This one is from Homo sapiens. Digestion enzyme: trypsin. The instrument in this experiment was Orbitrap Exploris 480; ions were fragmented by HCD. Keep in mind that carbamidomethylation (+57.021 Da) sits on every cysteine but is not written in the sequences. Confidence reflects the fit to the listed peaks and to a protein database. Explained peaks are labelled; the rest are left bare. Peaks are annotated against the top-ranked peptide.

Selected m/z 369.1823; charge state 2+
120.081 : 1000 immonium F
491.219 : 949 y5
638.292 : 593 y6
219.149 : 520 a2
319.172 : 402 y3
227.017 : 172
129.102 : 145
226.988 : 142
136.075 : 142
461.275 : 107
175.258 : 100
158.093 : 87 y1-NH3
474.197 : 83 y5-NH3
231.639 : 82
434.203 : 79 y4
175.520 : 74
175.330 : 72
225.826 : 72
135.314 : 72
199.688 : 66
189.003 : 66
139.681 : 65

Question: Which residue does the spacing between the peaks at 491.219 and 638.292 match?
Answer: Taking the difference yields 147.073, in agreement with phenylalanine (F), residue mass 147.068.

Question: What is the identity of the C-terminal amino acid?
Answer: R, that is, arginine.

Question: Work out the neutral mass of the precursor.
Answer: The m/z less the proton mass (1.00728), all multiplied by 2, is 736.350 Da.

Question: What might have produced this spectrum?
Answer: {"VFGDGSR": 0.99}

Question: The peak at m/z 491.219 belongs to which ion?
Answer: m/z 491.219 corresponds to y5, i.e. the last 5 residues (GDGSR), charge 1+.